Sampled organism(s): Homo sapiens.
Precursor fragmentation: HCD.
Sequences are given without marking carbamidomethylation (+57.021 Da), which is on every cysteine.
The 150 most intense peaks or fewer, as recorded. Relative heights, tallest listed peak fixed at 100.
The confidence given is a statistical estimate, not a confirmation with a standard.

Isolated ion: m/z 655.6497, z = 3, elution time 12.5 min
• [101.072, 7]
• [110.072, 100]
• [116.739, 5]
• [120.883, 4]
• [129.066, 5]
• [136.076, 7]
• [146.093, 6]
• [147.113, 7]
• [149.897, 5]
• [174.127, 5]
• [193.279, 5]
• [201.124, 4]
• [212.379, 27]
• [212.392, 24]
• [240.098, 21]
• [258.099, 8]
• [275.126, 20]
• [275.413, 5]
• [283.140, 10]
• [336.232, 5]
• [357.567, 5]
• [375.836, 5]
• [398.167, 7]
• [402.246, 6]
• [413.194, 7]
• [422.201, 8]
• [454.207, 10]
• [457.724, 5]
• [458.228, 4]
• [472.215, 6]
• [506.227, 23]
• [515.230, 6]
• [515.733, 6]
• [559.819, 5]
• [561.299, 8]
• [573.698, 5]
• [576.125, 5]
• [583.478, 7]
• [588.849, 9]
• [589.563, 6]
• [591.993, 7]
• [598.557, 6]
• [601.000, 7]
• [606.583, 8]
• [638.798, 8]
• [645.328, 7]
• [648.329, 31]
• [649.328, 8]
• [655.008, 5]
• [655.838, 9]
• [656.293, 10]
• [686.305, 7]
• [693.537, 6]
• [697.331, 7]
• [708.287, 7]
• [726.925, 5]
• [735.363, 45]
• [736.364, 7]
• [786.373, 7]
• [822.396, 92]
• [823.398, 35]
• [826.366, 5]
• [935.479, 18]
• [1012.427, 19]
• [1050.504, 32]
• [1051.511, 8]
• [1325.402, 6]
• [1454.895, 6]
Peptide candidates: {"QSQKKN[Deamidated]EADISSSANTQK": "speculative, 35%", "QSQ[Deamidated]KKNEADISSSANTQK": "speculative, 20%", "Q[Deamidated]SQKKNEADISSSANTQK": "speculative, 15%", "QSQKKNEADISSSANTQK isolated at M+1": "speculative, 15%"}
Protein match: PHD finger protein 20-like protein 1 (PHF20L1, A8MW92) | Residues: 317-334
Annotated peaks for the first candidate:
822.396 → y8
735.363 → y7
823.398 → y8 M+1
1050.504 → y10
648.329 → y6
935.479 → y9
561.299 → y5
1051.511 → y10 M+1
649.328 → y6 M+1
147.113 → y1
101.072 → a1
736.364 → y7 M+1
786.373 → b15-H2O^2